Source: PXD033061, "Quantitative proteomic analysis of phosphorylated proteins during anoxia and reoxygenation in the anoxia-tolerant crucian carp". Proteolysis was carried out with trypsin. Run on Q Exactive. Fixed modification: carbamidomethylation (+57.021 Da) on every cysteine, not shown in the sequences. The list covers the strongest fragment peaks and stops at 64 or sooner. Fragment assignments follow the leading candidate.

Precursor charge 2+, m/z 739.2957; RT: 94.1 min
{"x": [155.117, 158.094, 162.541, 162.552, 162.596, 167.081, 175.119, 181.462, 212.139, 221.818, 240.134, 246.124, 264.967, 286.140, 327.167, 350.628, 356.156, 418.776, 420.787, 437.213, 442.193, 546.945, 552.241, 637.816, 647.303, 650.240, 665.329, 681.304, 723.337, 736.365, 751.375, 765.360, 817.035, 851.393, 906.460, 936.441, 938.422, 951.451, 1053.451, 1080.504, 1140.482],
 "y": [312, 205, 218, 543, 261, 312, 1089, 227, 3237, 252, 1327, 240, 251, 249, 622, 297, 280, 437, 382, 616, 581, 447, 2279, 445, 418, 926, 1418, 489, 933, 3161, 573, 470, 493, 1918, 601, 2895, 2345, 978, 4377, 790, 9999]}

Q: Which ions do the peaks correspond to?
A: y10+ (1140.482) | y9+ (1053.451) | y6+ (736.365) | y8+ (938.422) | y4+ (552.241) | y7+ (851.393) | y5+ (665.329) | b3-H3PO4+ (240.134) | y1+ (175.119) | b4-H3PO4+ (327.167) | y3+ (437.213) | b5-H3PO4+ (442.193) | y1-NH3+ (158.094)

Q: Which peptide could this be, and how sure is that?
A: GS[Phospho]ISDSDALDFDR [very strong]

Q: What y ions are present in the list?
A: y1, y3, y4, y5, y6, y7, y8, y9 and y10.

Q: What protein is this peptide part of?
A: Ena/VASP-like protein (LOC113068579, A0A6P6ML87, Carassius auratus), residues 350 to 362 (not unique: other genes encoding it, 1).